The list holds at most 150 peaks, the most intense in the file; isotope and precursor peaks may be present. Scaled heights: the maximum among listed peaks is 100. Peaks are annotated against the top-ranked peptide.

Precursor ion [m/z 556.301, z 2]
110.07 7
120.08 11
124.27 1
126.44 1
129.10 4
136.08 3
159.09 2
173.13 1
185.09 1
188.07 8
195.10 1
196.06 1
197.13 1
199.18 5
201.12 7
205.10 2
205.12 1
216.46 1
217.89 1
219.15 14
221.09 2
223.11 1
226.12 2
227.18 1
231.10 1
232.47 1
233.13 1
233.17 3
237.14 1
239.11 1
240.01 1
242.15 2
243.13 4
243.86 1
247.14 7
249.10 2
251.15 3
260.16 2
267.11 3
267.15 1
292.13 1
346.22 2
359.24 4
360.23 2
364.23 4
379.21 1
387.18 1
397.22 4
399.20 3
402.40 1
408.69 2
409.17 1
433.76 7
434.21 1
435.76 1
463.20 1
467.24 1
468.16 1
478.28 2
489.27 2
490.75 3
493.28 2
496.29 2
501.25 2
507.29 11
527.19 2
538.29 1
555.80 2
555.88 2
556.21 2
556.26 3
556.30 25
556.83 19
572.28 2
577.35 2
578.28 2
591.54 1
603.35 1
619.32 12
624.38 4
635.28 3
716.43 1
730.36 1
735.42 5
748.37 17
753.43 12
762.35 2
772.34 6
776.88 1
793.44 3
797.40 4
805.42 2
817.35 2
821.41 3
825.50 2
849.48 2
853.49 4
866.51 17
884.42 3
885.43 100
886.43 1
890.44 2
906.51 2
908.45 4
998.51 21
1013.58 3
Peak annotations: y3+ 359.24; y5+ 619.32; y6+ 748.37; y7+ 885.43; y8+ 998.51; b2+ 227.18; b3+ 364.23; b4+ 493.28; b4++ 247.14; b8++ 490.75; y6-H2O+ 730.36; y7-H2O++ 434.21; b3-H2O+ 346.22; a2+ 199.18; precursor++ 556.30; internal HE-CO 239.11; internal HE-H2O 249.10; internal LH 251.15; internal HE 267.11; internal HEME 527.19; imm. H 110.07; y7+ isotope 886.43
Top hit: ILHEMEARL [0.99]
Calculated monoisotopic mass: 1110.5856 Da
Intensity explained: 46%
Bond coverage: 6 of 8
Source protein: Myosin-11 (MYH11, P35749)
Taxon: Homo sapiens
Further peaks fit a co-eluting peptide: VFIEKVHQL, charge 2, m/z 556.83; its peaks: y2+ 260.16; b3+ 360.23; y3+ 397.22; b4+ 489.27; y4+ 496.29; y5+ 624.38; b6+ 716.43; y6+ 753.43; b7+ 853.49; y7+ 866.51; y8+ 1013.58

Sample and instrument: Organism(s): Homo sapiens. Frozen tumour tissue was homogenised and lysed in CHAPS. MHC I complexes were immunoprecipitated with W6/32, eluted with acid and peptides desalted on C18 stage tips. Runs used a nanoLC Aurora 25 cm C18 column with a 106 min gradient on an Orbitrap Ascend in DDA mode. The sample: material: primary tumor tissue (colon); clinical group: mucinous adenocarcinoma; extract: HLA class I peptides (W6/32 immunoprecipitation). No digest: the peptides were measured without adding a protease. The mass spectrometer was Orbitrap Ascend.